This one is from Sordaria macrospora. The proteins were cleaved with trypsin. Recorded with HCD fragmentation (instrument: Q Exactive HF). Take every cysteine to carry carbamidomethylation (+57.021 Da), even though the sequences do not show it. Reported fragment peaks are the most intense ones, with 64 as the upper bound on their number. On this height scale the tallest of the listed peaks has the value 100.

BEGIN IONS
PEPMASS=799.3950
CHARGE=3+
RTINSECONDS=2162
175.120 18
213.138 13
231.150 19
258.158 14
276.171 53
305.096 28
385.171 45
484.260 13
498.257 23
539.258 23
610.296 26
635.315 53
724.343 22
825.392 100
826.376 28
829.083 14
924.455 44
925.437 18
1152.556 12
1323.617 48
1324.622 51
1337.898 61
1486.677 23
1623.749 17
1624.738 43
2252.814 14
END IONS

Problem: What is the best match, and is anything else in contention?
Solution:
1. KFPGTEIHYGDNLVTNASYNR (prob. 99%)

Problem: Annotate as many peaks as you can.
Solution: 175.120 y1, 258.158 b2-H2O, 276.171 b2, 385.171 int(PGTE), 498.257 int(PGTEI), 539.258 y4, 610.296 y5, 635.315 int(PGTEIH), 724.343 y6, 825.392 y7, 924.455 y8, 1323.617 y12, 1324.622 y12 13C, 1486.677 y13, 1623.749 y14